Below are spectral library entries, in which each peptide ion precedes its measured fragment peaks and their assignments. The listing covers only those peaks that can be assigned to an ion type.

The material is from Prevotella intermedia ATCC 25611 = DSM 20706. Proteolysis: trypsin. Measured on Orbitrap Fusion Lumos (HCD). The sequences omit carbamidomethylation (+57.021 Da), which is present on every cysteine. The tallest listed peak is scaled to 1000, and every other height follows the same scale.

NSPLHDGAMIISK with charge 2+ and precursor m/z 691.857
	110.071,243 <imm(H)>
	129.102,415 <y(1)-H2O>
	130.086,169 <y(1)-NH3>
	147.113,566 <y(1)>
	174.087,228 <a(2)>
	183.149,183 <int(PL-CO)>
	202.082,202 <b(2)>
	211.144,140 <int(PL)>
	216.134,216 <y(2)-H2O>
	234.145,1000 <y(2)>
	281.125,124 <b(3)-H2O>
	299.135,215 <b(3)>
	347.229,378 <y(3)>
	348.204,81 <int(PLH)>
	375.134,110 <int(DGAM)>
	462.205,91 <b(9) 2+>
	463.231,95 <int(PLHD)>
	486.253,582 <y(9) 2+>
	582.319,92 <y(11)-H2O 2+>
	591.322,606 <y(11) 2+>
	591.823,794 <y(11) 2+ isotope>
	634.836,115 <y(12) 2+>
	664.302,79 <b(6)>
	683.348,748 <precursor-NH3 2+>
	719.413,228 <y(7)>
	792.363,269 <b(8)>
	834.439,320 <y(8)>
	923.406,536 <b(9)>
	971.501,396 <y(9)>
	1019.466,139 <b(10)-NH3>
	1036.490,494 <b(10)>
	1084.582,83 <y(10)>
	1085.589,99 <y(10) isotope>
	1149.571,93 <b(11)>
	1181.642,104 <y(11)>
How sure: 99%

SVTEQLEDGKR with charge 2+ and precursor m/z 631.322
	101.071,122 <imm(Q)>
	158.093,130 <y(1)-NH3>
	159.113,946 <a(2)>
	175.119,425 <y(1)>
	187.108,455 <b(2)>
	231.099,170 <int(TE)>
	270.145,195 <b(3)-H2O>
	288.155,150 <b(3)>
	360.235,332 <y(3)>
	475.262,228 <y(4)>
	538.272,541 <y(9) 2+>
	604.306,445 <y(5)>
	622.318,268 <precursor-H2O 2+>
	717.390,421 <y(6)>
	845.447,532 <y(7)>
	974.497,346 <y(8)>
	1075.538,1000 <y(9)>
How sure: 99%

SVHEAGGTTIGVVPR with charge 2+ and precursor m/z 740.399
	110.071,333 <imm(H)>
	159.113,106 <a(2)>
	175.119,87 <y(1)>
	239.114,105 <int(HE-CO)>
	249.097,91 <int(HE-H2O)>
	267.109,157 <int(HE)>
	272.172,194 <y(2)>
	306.157,131 <b(3)-H2O>
	324.166,503 <b(3)>
	453.210,242 <b(4)>
	524.245,116 <b(5)>
	527.328,100 <y(5)>
	647.349,631 <y(13) 2+>
	842.513,96 <y(8)>
	956.552,513 <y(10)>
	1027.590,1000 <y(11)>
	1156.633,623 <y(12)>
How sure: 99%

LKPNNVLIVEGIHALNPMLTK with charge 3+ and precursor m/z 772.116
	110.071,70 <imm(H)>
	129.102,1000 <y(1)-H2O>
	130.086,28 <y(1)-NH3>
	147.112,66 <y(1)>
	212.103,139 <int(PN)>
	230.149,36 <y(2)-H2O>
	242.186,137 <b(2)>
	248.160,145 <y(2)>
	326.146,264 <int(PNN)>
	327.202,40 <int(NVL)>
	328.161,37 <int(NNV)>
	361.244,68 <y(3)>
	425.214,268 <int(PNNV)>
	512.784,171 <y(9) 2+>
	538.298,196 <int(PNNVL)>
	589.338,181 <y(5)>
	597.837,48 <y(11) 2+>
	651.382,126 <int(PNNVLI)>
	662.357,40 <y(12) 2+>
	691.722,190 <y(19) 3+>
	703.381,103 <y(6)>
	711.892,81 <y(13) 2+>
	734.420,59 <y(20) 3+>
	768.434,98 <y(14) 2+>
	816.464,141 <y(7)>
	824.975,220 <y(15) 2+>
	863.503,62 <b(16) 2+>
	874.509,60 <y(16) 2+>
	887.501,195 <y(8)>
	931.531,78 <y(17) 2+>
	988.551,49 <y(18) 2+>
	989.053,76 <y(18) 2+ isotope>
	1024.560,217 <y(9)>
	1028.570,38 <y(19)-NH3 2+>
	1037.079,260 <y(19) 2+>
	1137.643,33 <y(10)>
	1177.684,38 <b(11)>
	1194.665,148 <y(11)>
	1290.769,27 <b(12)>
	1323.706,150 <y(12)>
	1422.774,193 <y(13)>
	1535.858,101 <y(14)>
	1648.941,87 <y(15)>
How sure: 99%

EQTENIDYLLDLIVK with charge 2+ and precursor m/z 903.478
	102.055,220 <a(1)>
	130.086,233 <y(1)-NH3>
	147.113,206 <y(1)>
	240.098,547 <b(2)-H2O>
	241.082,211 <b(2)-NH3>
	246.180,273 <y(2)>
	258.109,369 <b(2)>
	341.147,446 <b(3)-H2O>
	359.267,287 <y(3)>
	392.183,281 <int(IDY)>
	587.378,414 <y(5)>
	813.547,371 <y(7)>
	976.607,285 <y(8)>
	1091.636,1000 <y(9)>
	1204.723,257 <y(10)>
	1318.762,562 <y(11)>
	1447.813,270 <y(12)>
How sure: 99%